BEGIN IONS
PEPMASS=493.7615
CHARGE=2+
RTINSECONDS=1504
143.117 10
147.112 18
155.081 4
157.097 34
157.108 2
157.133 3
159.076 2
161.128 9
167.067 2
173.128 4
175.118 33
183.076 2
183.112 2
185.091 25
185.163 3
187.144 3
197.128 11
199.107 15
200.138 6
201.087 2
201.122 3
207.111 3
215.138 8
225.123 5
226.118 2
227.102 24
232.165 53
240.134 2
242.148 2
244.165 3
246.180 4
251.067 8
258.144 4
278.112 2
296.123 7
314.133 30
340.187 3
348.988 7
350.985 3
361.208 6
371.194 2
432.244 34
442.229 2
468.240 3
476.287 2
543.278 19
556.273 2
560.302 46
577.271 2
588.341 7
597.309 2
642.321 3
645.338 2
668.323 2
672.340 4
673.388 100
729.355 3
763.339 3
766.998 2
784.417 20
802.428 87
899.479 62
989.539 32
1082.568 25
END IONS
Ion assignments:
m/z 161.128: y1 +K(me)
m/z 232.165: y2 +A
m/z 361.208: y3 +E
m/z 432.244: y4 +A
m/z 560.302: y5 +Q
m/z 673.388: y6 +L
m/z 802.428: y7 +E
m/z 899.479: y8 +P
m/z 185.091: b2 +SP
m/z 314.133: b3 +E
m/z 143.117: y1-H2O
m/z 215.138: y2-NH3
m/z 543.278: y5-NH3
m/z 784.417: y7-H2O
m/z 296.123: b3-H2O
m/z 157.097: a2
m/z 183.076: AE-H2O internal
m/z 199.107: PE-CO internal
m/z 201.087: AE internal
m/z 227.102: PE internal
m/z 242.148: LQ internal
m/z 340.187: PEL internal
m/z 371.194: ELQ internal
m/z 442.229: ELQA internal
m/z 668.323: PELQAE internal
Potential peptides:
  SPELQAEAK(me) - good, 85%
Modifications: methylation on K9
Matched intensity: 72%
Taxon: Homo sapiens
Precursor neutral mass: 985.508 Da
Residues the ladder does not order: none

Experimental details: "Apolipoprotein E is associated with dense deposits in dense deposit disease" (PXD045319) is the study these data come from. This sample is of Homo sapiens origin. Conditions of this sample: material: laser-microdissected glomeruli (FFPE kidney biopsy); clinical group: dense deposit disease. Protein cleavage by trypsin.